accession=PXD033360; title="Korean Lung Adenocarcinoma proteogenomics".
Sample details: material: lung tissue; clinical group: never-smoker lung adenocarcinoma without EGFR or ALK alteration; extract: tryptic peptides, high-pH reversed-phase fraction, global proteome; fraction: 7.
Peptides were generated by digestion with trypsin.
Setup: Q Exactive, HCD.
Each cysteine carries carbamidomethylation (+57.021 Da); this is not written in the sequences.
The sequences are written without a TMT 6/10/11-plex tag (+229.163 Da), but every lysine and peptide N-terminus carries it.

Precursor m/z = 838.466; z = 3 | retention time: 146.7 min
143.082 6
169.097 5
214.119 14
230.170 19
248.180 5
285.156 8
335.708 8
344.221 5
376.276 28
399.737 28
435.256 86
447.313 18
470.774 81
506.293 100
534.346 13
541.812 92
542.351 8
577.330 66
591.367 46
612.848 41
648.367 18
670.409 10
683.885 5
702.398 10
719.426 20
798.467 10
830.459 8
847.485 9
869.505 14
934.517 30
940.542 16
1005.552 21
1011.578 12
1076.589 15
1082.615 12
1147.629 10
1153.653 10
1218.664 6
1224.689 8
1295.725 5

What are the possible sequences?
{"LAQQQAAAAAAAAAAASQQGSAK": "very strong, 99%"}

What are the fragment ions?
214.119 is int(AAA); 230.170 is whole tag; 285.156 is int(AAAA); 376.276 is y1; 447.313 is y2; 534.346 is y3; 542.351 is b3; 591.367 is y4; 670.409 is b4; 702.398 is y5-NH3; 719.426 is y5; 798.467 is b5; 830.459 is y6-NH3; 847.485 is y6; 869.505 is b6; 934.517 is y7; 940.542 is b7; 1005.552 is y8; 1011.578 is b8; 1076.589 is y9; 1082.615 is b9; 1147.629 is y10; 1153.653 is b10; 1218.664 is y11; 1224.689 is b11; 1295.725 is b12

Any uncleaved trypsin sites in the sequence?
No missed sites.

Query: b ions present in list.
b3, b4, b5, b6, b7, b8, b9, b10, b11 and b12.

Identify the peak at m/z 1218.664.
m/z 1218.664: y11, the last 11 residues (AAAASQQGSAK), charge 1+.